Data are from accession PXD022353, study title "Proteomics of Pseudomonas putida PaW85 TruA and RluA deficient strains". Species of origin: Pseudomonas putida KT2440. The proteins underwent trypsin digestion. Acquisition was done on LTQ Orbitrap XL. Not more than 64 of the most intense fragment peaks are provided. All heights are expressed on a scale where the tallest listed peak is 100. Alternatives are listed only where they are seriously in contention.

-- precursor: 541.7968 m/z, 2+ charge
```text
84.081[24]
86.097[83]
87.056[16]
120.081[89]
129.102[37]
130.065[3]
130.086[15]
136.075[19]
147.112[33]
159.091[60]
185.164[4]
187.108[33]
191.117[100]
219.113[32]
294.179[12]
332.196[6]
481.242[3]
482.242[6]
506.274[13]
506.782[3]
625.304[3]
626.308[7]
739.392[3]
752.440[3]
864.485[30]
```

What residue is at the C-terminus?
It is lysine (K).

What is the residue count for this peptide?
Residues: 9.

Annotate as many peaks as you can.
y1 +K	147.11
y2 +F	294.18
y7	864.49
y8^2 +F	506.27
b2 +AF	219.11
y1-18	129.10
y1-17	130.09
a2	191.12
imm K-17	84.08
imm L/I	86.10
imm F	120.08

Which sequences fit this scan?
1. AFDDKVLFK [0.95]

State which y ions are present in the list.
y1, y2, y7 and y8.

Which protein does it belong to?
Probable ATP-binding protein YbiT (ybiT, Q88IR3), residues 328 to 336.

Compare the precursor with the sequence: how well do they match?
Taking 541.7977 as the calculated m/z, the error equals -1.6 ppm.

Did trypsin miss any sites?
The enzyme failed to cut after K5, giving a count of 1.